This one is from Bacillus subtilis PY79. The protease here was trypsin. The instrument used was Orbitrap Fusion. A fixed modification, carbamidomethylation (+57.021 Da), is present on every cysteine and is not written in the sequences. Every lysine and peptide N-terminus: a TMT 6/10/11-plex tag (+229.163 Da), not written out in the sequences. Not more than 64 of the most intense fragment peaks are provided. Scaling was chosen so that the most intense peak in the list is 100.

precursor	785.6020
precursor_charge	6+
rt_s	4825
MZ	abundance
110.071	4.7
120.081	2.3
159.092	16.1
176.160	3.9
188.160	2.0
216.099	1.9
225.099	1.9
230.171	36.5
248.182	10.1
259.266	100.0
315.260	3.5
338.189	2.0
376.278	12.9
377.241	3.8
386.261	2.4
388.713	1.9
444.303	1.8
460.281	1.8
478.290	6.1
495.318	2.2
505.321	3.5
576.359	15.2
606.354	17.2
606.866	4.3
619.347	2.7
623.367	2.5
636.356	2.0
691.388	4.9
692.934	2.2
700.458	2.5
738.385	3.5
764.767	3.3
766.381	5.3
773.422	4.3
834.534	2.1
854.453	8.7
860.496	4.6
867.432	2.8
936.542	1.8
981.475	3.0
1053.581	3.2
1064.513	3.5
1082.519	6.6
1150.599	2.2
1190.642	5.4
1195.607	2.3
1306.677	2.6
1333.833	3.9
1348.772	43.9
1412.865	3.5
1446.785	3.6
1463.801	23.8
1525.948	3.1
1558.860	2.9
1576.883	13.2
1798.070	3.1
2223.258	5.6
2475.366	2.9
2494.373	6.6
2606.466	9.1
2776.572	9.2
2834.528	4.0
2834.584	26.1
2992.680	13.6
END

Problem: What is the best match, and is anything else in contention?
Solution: FTQCTNTISPEKKPSSILGGWIINHKYDAEK
Confidence in the match: good, 90%

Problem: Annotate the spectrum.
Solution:
110.07	imm H
120.08	imm F
159.09	imm W
230.17	intact tag
376.28	y(1)
377.24	b(1)
460.28	b(2)-H2O
478.29	b(2)
505.32	y(2)
576.36	y(3)
606.35	b(3)
636.36	internal KYD
691.39	y(4)
738.39	a(4)
766.38	b(4)
773.42	internal HKYD
854.45	y(5)
867.43	b(5)
981.48	b(6)
1064.51	b(7)-H2O
1082.52	b(7)
1195.61	b(8)
1348.77	y(7)
1558.86	y(9)-NH3
2223.26	b(13)
2494.37	b(16)
2834.58	b(20)

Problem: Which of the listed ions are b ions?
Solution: b1, b2, b3, b4, b5, b6, b7, b8, b13, b16 and b20.

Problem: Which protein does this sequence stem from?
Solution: Spore coat protein E (cotE, P14016), residues 19 to 49.

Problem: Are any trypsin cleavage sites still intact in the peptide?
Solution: It contains 2, located after K12 and K26.